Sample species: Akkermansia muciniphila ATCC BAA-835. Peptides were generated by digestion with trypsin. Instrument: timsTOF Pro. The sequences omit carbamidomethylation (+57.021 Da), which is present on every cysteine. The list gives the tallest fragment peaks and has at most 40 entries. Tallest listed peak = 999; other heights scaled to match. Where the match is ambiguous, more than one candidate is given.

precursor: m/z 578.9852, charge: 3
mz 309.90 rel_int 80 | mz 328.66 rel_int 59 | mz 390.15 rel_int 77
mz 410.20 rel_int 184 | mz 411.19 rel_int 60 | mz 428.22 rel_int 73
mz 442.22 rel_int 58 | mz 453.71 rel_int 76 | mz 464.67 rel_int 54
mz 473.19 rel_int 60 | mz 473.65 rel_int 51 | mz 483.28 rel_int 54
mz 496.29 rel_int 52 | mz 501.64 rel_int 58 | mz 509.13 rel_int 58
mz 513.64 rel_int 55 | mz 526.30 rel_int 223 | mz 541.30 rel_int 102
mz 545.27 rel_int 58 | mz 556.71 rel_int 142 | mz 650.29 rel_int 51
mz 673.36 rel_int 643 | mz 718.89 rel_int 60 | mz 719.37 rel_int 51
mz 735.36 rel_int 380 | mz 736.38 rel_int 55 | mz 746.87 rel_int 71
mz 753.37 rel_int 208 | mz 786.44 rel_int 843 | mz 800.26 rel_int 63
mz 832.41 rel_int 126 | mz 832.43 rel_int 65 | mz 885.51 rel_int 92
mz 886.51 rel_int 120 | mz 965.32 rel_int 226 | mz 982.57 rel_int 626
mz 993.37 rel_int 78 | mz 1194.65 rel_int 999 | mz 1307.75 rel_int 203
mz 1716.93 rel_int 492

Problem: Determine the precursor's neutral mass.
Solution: With 1.00728 as the proton mass, (m/z − 1.00728) × 3 = 1733.934 Da.

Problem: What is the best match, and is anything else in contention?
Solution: QAVEIPDPVIFLEHK
Estimated confidence: high

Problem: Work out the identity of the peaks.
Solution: 410.20: b4-H2O, 411.19: b4-NH3, 428.22: b4, 483.28: y8-NH3 2+, 526.30: y4, 541.30: b5, 673.36: y5, 718.89: y12 2+, 735.36: b7-H2O, 753.37: b7, 786.44: y6, 832.41: b8-H2O, 885.51: y7, 982.57: y8, 1194.65: y10, 1307.75: y11

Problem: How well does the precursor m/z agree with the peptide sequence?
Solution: The error is -0.8 ppm relative to the theoretical m/z of 578.9857.

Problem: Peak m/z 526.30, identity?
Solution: That's y4 at m/z 526.30, in other words the last 4 residues (LEHK), charge 1+.